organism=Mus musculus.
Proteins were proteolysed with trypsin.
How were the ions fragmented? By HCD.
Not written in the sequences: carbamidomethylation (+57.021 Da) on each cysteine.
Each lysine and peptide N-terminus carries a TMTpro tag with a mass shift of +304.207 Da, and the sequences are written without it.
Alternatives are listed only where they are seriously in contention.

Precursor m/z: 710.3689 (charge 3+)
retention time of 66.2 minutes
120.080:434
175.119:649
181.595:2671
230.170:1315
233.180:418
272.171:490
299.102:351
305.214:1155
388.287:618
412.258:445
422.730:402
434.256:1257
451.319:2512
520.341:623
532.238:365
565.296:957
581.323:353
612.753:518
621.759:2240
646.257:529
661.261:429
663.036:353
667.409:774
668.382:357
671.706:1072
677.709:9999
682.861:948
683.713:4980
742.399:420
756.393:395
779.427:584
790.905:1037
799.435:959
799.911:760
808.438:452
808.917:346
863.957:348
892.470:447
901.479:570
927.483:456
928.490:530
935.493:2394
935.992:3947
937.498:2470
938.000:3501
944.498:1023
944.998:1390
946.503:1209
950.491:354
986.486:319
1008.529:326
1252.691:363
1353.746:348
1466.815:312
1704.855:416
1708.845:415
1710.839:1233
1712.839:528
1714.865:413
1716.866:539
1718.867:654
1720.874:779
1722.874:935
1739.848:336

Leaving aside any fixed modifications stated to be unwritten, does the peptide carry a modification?
Yes. To be listed: phosphorylation on S11.

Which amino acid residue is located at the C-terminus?
It is lysine (K).

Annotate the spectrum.
677.71 is prec-H3PO4+++, 451.32 is y1, 434.26 is b1, 305.21 is tag ion, 790.91 is b11-H3PO4++, 799.44 is y11-H3PO4++, 565.30 is b2, 682.86 is b9++, 667.41 is y3-H3PO4, 520.34 is y2-H3PO4, 779.43 is b4, 412.26 is y4-H3PO4++, 120.08 is F immonium, 756.39 is b10++, 1252.69 is y8-H3PO4, 1353.75 is y9-H3PO4, 1008.53 is b6, 1466.82 is y10-H3PO4

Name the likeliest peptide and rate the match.
EMLTTQAERFS[+79.9663]K
Match confidence: 0.99

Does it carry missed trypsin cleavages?
1, C-terminal to R9.

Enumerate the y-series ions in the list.
y1.

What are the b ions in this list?
b1, b2, b4, b6, b9 and b10.